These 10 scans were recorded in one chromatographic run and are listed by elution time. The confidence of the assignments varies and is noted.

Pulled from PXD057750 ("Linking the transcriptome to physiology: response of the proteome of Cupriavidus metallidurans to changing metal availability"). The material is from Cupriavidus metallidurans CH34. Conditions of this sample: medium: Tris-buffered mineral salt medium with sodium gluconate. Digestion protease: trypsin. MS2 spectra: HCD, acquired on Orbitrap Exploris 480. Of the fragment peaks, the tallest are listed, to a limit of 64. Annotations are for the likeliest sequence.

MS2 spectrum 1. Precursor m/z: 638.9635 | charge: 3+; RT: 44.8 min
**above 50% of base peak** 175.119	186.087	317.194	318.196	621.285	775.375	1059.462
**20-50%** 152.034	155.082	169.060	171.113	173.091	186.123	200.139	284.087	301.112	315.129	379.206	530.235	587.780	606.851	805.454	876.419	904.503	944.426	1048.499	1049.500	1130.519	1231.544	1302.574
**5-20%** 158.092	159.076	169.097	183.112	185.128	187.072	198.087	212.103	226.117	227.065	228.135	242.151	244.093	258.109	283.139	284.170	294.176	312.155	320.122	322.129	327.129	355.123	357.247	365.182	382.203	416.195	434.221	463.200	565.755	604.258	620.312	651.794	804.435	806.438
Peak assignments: a2 158.092, b2-NH3 169.060, b2 186.087, int AN[Deamidated]G 244.093, int DAA 258.109, b3-NH3 284.087, y2 284.170, b3 301.112, int QDA 315.129, b4-NH3 355.123, y9++ 530.235, y10++ 565.755, y12++ 651.794, y8 944.426, y9 1059.462, y11 1231.544, y12 1302.574
Sequence: GQDAAGIATAN[Deamidated]GSTFHMHK (70%) or none of these (30%)

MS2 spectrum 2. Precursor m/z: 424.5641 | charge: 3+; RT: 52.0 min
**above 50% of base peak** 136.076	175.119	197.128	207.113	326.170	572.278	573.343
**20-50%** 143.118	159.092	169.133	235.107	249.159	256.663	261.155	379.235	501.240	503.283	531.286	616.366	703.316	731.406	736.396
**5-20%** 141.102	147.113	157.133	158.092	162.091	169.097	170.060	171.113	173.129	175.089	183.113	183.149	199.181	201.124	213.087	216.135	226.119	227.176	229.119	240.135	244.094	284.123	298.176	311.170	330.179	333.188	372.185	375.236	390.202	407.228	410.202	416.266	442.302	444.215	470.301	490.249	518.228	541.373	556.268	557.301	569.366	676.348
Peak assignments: y1-NH3 158.092, y1 175.119, a4 442.302, b4 470.301, y5 501.240, a5 541.373, b5 569.366, y6 572.278, y7 703.316
Sequence: KIDIVMADT[Dehydrated]AGR (25%) or KIDIVMAD[Dehydrated]TAGR (15%) or none of these (60%)
Positional isomers that this scan does not fully resolve.

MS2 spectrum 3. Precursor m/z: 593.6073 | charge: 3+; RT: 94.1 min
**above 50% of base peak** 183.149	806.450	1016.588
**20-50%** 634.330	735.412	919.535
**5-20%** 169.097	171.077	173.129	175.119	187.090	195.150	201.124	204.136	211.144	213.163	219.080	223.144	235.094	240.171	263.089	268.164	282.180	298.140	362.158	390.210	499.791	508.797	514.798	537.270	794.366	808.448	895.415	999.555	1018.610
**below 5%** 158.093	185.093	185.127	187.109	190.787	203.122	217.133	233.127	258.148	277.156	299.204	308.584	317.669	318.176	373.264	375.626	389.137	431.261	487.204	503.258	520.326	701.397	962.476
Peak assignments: y1-NH3 158.093, y1 175.119, a2 235.094, b2 263.089, y5++ 317.669, b3 362.158, y3 390.210, y4 537.270, y5 634.330, y6 794.366, y7 895.415
Sequence: MMVLYSGTTC[Carbamidomethyl]PFSQR at M+1 (99%)
Chemical formula: C76H120N20O23S3 | Bond coverage: 8 of 14 | Source protein: Stringent starvation protein A (sspA, Q1LIC7) | Position in protein: 1-15 | Species: Cupriavidus metallidurans

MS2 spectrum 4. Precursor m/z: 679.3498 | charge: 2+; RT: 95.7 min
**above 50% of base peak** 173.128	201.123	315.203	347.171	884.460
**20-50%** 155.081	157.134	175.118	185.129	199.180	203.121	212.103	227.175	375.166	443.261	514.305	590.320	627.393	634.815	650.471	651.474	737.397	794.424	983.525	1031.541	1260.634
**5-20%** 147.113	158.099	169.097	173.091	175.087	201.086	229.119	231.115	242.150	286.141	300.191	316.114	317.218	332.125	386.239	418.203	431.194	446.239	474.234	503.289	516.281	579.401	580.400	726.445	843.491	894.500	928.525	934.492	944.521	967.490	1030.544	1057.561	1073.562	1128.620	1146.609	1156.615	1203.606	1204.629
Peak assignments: b2 155.081, y1 175.118, b3 212.103, a4 347.171, b4 375.166, a5 446.239, b5 474.234, y4 503.289, y5 590.320, y6 737.397, y7 884.460, y8 983.525, y9 1146.609, y10 1203.606, y11 1260.634
Sequence: PGGYVFFSTINR (99%)
Chemical formula: C64H92N16O17 | Bond coverage: 9 of 11 | Source protein: Ubiquinone biosynthesis O-methyltransferase (ubiG, Q1LQH9) | Position in protein: 158-169 | Species: Cupriavidus metallidurans

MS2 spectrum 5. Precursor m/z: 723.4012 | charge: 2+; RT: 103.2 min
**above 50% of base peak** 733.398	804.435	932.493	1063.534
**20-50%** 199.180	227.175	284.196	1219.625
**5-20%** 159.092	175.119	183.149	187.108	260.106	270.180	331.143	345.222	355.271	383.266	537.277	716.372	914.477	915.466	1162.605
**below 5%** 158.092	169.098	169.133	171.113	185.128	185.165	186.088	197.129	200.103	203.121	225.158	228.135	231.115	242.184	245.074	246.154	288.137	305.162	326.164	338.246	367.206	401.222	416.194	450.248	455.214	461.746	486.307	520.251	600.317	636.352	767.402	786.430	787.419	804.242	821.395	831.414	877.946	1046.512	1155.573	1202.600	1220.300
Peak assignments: y1-NH3 158.092, int AP 169.098, int PV-CO 169.133, int LG 171.113, y1 175.119, int VS 187.108, int PV 197.129, a2 199.180, int QA 200.103, int VM-CO 203.121, b2 227.175, int VM 231.115, y2 246.154, int MQ 260.106, int LGV 270.180, b3 284.196, int GVM 288.137, int MQA 331.143, a4 355.271, y7++ 367.206, b4 383.266, int LGVM 401.222, int GVMQ 416.194, y4 450.248, y5-NH3 520.251, y5 537.277, y6 636.352, y7-NH3 716.372, y7 733.398, y8-H2O 786.430, y8 804.435, y9-H2O 914.477, y9-NH3 915.466, y9 932.493, y10-NH3 1046.512, y10 1063.534, y11 1162.605, y12-NH3 1202.600, y12 1219.625
Sequence: LLGVMQAPVSGFAR (99%)
Chemical formula: C65H108N18O17S | Bond coverage: 11 of 13 | Source protein: Large ribosomal subunit protein uL10 (rplJ, Q1LI18) | Position in protein: 138-151 | Species: Cupriavidus metallidurans

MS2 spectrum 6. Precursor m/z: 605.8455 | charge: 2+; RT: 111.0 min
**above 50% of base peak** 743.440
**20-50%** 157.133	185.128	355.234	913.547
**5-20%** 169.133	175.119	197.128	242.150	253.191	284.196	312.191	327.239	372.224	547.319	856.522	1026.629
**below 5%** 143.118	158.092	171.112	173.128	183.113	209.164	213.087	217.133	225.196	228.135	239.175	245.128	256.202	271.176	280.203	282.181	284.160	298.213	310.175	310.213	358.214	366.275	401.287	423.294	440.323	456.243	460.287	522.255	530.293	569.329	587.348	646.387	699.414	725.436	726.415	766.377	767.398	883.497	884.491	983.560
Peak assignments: y1-NH3 158.092, y1 175.119, b2 228.135, y2-NH3 271.176, b3-NH3 310.175, y3 401.287, y5 587.348, y8 884.491, y9 983.560
Sequence: LNVN[Ammonia-loss]TVADLLR (20%) or LN[Ammonia-loss]VNTVADLLR (10%) or none of these (70%)
Positional isomers that this scan does not fully resolve.

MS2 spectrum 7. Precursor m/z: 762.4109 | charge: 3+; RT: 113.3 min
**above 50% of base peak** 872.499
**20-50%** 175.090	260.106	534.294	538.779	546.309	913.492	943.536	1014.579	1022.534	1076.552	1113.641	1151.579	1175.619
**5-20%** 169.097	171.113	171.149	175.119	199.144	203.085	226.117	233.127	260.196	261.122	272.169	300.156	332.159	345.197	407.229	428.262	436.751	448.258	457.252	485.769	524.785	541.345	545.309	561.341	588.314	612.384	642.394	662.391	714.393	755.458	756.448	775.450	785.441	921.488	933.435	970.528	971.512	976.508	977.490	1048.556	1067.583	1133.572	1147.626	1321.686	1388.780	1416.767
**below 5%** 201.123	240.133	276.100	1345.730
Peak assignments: y1 175.119, y4 428.262, y5 541.345, y6 642.394, y16-NH3++ 775.450, b8 933.435
Sequence: EASMK[Carbamidomethyl]DLTPAAVTGTLTIPVGR (25%) or [Carbamidomethyl]-EASMKDLTPAAVTGTLTIPVGR (10%) or none of these (65%)
Positional isomers that this scan does not fully resolve.

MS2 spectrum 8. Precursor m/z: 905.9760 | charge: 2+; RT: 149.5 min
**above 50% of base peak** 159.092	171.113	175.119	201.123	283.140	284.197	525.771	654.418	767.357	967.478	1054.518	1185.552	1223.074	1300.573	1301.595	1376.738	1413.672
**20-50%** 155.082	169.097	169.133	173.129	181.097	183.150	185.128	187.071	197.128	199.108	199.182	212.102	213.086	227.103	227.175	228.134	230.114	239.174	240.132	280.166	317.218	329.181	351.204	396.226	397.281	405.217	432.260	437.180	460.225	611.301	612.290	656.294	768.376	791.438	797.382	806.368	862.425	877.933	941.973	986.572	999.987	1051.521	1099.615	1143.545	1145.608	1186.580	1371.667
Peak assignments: b2 171.113, y1 175.119, b3 284.197, b4 397.281, y4 432.260, y7 797.382, y9 967.478, y10 1054.518, y11 1185.552, y12 1300.573, y13 1413.672
Sequence: IGLLLDMSGLYSDVTGR at M+1 (99%)
Chemical formula: C79H132N20O26S | Bond coverage: 10 of 16 | Source protein: ABC-type transporter, periplasmic component possible urea/short-chain amide ABC transporter up with Au (Rmet_1640, Q1LMV3) | Position in protein: 40-56 | Species: Cupriavidus metallidurans

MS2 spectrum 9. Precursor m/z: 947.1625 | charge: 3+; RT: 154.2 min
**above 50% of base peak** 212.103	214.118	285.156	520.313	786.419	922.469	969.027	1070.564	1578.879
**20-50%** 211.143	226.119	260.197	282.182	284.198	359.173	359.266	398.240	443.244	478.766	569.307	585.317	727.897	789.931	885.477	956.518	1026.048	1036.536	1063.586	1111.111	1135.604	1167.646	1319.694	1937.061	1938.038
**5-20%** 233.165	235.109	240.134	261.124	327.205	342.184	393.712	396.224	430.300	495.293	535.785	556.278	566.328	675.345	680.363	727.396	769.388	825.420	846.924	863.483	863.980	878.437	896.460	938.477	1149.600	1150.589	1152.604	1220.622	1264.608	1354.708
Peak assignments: b3 226.119, y2 260.197, y4 520.313, y7 825.420, y8 922.469, b11 1036.536, b12 1135.604, y10 1149.600, y11 1264.608
Sequence: GPALNDVLAGQVPIMVDNLPSSMPYIK (90%)
Chemical formula: C127H207N31O38S2 | Bond coverage: 9 of 26 | Source protein: Extra-cytoplasmic Solute Receptor protein (bug, Q1LR19) | Position in protein: 190-216 | Species: Cupriavidus metallidurans

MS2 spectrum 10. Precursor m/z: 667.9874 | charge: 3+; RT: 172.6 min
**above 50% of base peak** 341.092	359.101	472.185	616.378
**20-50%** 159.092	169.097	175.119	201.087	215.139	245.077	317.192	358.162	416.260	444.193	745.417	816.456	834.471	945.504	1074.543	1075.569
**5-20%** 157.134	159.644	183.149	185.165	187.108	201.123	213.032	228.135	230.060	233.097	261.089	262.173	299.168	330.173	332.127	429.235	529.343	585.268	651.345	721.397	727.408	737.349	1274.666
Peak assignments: y1 175.119, int EA 201.087, int SI 201.123, b2-H2O 230.060, int ED 245.077, y3 317.192, b3-H2O 341.092, int LED 358.162, b3 359.101, y4 416.260, int ESIV 429.235, a4 444.193, b4 472.185, y5 529.343, b5 585.268, y6 616.378, y7-H2O 727.408, y7 745.417, y8 816.456, y9 945.504, y10 1074.543
Sequence: C[Carbamidomethyl]SQ[Ammonia-loss]ILEDVEEAESIVAAR (75%) or none of these (25%)